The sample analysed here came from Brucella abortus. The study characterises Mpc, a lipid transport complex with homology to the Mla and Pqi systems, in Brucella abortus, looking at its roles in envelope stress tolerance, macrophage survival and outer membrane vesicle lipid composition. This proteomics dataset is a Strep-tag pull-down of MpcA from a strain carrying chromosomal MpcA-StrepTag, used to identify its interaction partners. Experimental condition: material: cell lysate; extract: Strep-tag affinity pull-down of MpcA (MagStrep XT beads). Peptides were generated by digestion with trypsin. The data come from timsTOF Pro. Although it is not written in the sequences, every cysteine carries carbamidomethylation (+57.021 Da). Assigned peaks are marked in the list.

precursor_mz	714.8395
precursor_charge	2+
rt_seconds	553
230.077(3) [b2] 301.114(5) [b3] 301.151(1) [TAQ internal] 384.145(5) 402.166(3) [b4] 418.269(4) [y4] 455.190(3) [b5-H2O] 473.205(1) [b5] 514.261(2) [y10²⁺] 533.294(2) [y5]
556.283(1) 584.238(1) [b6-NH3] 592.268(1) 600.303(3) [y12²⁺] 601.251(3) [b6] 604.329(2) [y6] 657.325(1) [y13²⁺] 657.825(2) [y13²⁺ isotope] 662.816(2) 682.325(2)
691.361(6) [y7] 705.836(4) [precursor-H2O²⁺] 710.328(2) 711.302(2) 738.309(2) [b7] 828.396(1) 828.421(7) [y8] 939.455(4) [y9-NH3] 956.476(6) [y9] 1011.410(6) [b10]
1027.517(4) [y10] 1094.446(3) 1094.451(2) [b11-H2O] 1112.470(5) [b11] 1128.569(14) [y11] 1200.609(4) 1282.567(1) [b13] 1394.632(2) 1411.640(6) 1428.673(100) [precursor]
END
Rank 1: DNATAQHSADTVAK (prob. 99%)
Modifications: none
Calculated mass: 1427.6641 Da
Backbone bonds with an ion: 12 of 13
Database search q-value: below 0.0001
From protein: DNA gyrase subunit B (gyrB, Q57FP6)
Protein's organism: Brucella abortus
Observed mass: 1427.664 Da